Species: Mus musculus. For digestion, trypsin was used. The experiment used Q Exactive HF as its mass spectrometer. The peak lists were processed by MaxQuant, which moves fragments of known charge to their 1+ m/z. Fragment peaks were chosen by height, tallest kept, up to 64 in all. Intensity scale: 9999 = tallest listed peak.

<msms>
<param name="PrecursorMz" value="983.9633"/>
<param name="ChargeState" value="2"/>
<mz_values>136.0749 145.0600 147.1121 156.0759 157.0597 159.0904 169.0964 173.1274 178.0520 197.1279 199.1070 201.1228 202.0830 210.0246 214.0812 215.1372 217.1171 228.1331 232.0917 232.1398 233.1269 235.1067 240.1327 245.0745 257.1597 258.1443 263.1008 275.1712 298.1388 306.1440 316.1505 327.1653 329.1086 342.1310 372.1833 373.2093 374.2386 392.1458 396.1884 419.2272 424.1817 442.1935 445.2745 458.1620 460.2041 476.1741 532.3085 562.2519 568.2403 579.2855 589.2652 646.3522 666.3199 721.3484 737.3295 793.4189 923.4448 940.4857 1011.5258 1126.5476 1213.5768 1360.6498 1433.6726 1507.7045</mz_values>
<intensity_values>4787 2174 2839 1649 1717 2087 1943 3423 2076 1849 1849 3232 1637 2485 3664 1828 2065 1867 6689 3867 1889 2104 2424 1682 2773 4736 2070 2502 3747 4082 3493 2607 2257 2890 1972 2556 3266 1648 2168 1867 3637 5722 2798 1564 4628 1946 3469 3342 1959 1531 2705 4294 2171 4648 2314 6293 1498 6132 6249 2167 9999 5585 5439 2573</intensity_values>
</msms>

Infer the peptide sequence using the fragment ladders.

A precursor at m/z 983.9633 with charge 2+ means a neutral mass of 1965.912 Da.

y series read C-terminus first; origin at water plus a proton (19.018):
y1 147.1121: +128.0943 = K
y2 275.1712: +128.0591 = Q
y3 374.2386: +99.0674 = V
y4 445.2745: +71.0359 = A
y5 532.3085: +87.0340 = S
y6 646.3522: +114.0437 = N
y7 793.4189: +147.0667 = F
y8 940.4857: +147.0668 = F
y9 1011.5258: +71.0401 = A
y10 1126.5476: +115.0218 = D
y11 1213.5768: +87.0292 = S
y12 1360.6498: +147.0730 = F
y13 1507.7045: +147.0547 = F
Difference between MH+ and the last y ion: 459.21 = a gap, left open

Start at 1.007 (a proton) and follow the b series from the N-terminus:
b2 145.0600: +144.0527 = possibly G + S (order not shown)
b3 232.0917: +87.0317 = S
b5 460.2041: +228.1124 = possibly D + L/I, or E + V, or M + P (order not shown)

Combined: [gap 144.0527]S[gap 228.1124]FFSDAFFNSAVQK. These steps give only the mass of each gap.

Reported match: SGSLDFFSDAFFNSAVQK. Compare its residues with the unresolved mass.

144.0527 Da is SG, whose residues add up to 144.053.
228.1124 Da is LD, whose residues add up to 228.111.
The peptide's calculated mass is 1965.911 Da.

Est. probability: 0.99
Peak annotations: y1 at 147.11; y2 at 275.17; y3 at 374.24; y4 at 445.27; y5 at 532.31; y6 at 646.35; y7 at 793.42; y8 at 940.49; y9 at 1011.53; y10 at 1126.55; y11 at 1213.58; y12 at 1360.65; y13 at 1507.70; b2 at 145.06; b3 at 232.09; b5 at 460.20; y2-H2O at 257.16; y2-NH3 at 258.14; b3-H2O at 214.08; b4-H2O at 327.17; b5-H2O at 442.19; b6-H2O at 589.27; internal SL-CO at 173.13; internal SL at 201.12; internal NS at 202.08; internal VQ at 228.13; internal FS at 235.11; internal DF at 263.10; internal SLD-H2O at 298.14; internal SLD at 316.15